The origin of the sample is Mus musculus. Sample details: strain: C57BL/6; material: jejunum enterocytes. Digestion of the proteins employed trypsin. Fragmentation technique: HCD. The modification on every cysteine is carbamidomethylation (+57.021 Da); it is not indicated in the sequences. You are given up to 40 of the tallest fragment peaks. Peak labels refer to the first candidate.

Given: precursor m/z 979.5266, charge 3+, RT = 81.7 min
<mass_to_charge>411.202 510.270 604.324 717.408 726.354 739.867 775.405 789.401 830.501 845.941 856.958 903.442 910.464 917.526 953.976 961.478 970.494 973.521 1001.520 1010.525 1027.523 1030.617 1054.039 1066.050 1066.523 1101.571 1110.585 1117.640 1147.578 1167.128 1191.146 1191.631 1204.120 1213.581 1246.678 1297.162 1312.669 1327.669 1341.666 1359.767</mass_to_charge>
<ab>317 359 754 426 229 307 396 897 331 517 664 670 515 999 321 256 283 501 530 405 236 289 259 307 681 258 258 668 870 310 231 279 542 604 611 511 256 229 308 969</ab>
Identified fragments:
| m/z | ion |
|---|---|
| 604.324 | y_5 |
| 717.408 | y_6 |
| 830.501 | y_7 |
| 917.526 | y_8 |
| 1030.617 | y_9 |
| 1117.640 | y_10 |
| 1246.678 | y_11 |
| 1359.767 | y_12 |
| 1191.146 | y_21²⁺ |
| 1341.666 | b_12 |
| 739.867 | b_13²⁺ |
| 789.401 | b_14²⁺ |
| 845.941 | b_15²⁺ |
| 910.464 | b_16²⁺ |
| 953.976 | b_17²⁺ |
| 1010.525 | b_18²⁺ |
| 1054.039 | b_19²⁺ |
| 1110.585 | b_20²⁺ |
| 1167.128 | b_21²⁺ |
| 1001.520 | b_18-H2O²⁺ |
| 1101.571 | b_20-H2O²⁺ |
| 973.521 | precursor-H2O³⁺ |
Putative IDs:
#1 ALEELAEGRKEDHVLESLSLLGLVCR (90%)
Calculated mass: 2935.5437 Da
Matched intensity: 58%
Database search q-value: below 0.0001
Source protein: Interferon induced protein with tetratricopeptide repeats 1B like 2 (Ifit1bl2, Q3U687)
Location: 415-440
Species: Mus musculus
Neutral mass: 2935.558 Da